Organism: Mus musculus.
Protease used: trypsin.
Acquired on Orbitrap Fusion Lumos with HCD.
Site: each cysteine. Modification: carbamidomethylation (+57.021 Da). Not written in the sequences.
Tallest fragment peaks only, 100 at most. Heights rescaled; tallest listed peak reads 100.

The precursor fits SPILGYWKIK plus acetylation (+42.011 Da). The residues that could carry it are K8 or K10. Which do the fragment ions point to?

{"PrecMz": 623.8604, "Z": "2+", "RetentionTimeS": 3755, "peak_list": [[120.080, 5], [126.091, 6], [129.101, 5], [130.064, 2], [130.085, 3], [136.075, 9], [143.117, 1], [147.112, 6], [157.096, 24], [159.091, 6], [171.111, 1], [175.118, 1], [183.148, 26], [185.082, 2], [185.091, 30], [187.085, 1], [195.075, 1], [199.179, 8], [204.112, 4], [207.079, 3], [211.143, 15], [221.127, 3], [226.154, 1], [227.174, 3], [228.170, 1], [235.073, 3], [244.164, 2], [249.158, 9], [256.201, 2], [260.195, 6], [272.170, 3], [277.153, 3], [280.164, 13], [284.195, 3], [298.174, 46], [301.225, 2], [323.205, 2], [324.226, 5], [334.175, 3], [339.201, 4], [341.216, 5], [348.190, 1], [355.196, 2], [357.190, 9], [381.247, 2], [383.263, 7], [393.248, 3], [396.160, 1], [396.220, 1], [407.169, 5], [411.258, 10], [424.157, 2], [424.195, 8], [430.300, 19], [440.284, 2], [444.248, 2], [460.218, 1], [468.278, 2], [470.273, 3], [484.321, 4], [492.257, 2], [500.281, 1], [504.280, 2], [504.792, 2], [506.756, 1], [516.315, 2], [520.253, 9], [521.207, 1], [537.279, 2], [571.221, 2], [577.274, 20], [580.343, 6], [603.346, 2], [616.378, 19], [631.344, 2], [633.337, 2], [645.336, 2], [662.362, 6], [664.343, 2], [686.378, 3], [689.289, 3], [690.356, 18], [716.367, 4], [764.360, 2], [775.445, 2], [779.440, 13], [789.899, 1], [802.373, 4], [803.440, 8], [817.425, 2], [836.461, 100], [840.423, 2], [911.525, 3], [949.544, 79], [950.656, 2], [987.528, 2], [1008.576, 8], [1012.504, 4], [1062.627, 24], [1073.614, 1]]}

K8 bears the modification, and the peptide is SPILGYWK[Acetyl]IK. Placement on K8 fits y1 at 147.112, y2 at 260.195 and b8 at 987.528; placement on K10 does not.

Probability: 0.90
Annotated peaks:
126.091: immonium K(ac)-NH3
129.101: y1-H2O
130.085: y1-NH3
136.075: immonium Y
143.117: immonium K(ac)
147.112: y1
157.096: a2
159.091: immonium W
171.111: LG internal
183.148: PI-CO internal
185.091: b2
199.179: IL-CO internal
211.143: PI internal
227.174: IL internal
256.201: K[Acetyl]I-CO internal
260.195: y2
280.164: b3-H2O
284.195: K[Acetyl]I internal
298.174: b3
324.226: PIL internal
334.175: LGY internal
357.190: WK[Acetyl] internal
381.247: PILG internal
383.263: a4
393.248: b4-H2O
407.169: GYW internal
411.258: b4
430.300: y3
440.284: a5
468.278: b5
470.273: WK[Acetyl]I internal
520.253: YWK[Acetyl] internal
577.274: GYWK[Acetyl] internal
580.343: y9++
603.346: a6
616.378: y4
631.344: b6
633.337: YWK[Acetyl]I internal
779.440: y5
817.425: b7
836.461: y6
949.544: y7
987.528: b8
1062.627: y8